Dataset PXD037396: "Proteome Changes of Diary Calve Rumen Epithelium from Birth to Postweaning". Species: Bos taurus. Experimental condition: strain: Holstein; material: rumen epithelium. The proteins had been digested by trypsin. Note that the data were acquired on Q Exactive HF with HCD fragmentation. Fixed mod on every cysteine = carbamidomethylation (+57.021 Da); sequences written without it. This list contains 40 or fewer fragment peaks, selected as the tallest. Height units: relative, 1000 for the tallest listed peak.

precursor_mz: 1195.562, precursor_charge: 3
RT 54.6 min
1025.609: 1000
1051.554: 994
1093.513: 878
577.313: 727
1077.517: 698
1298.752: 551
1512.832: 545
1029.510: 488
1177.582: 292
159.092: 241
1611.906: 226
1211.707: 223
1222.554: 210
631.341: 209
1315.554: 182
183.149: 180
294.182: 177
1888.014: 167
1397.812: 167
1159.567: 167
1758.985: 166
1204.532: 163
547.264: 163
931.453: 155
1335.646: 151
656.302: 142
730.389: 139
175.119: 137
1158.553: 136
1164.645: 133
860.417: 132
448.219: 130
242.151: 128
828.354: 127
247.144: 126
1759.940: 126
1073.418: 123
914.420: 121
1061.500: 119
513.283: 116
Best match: IGYNPDTVAFVPISGWNGDDMLEPSANM(+15.99)PWFK (prob. 0.70)
Precursor neutral mass: 3583.664 Da
Fragment annotation: 294.182 is y2, 577.313 is y4, 1093.513 is y9, 547.264 is y9++, 1222.554 is y10, 1335.646 is y11, 1204.532 is y21++, 448.219 is b4, 860.417 is b8, 931.453 is b9, 1177.582 is b11, 1029.510 is y9-CH4SO, 1158.553 is y10-CH4SO, 914.420 is b9-NH3, 1061.500 is b10-NH3, 1159.567 is b11-H2O, 159.092 is imm(W)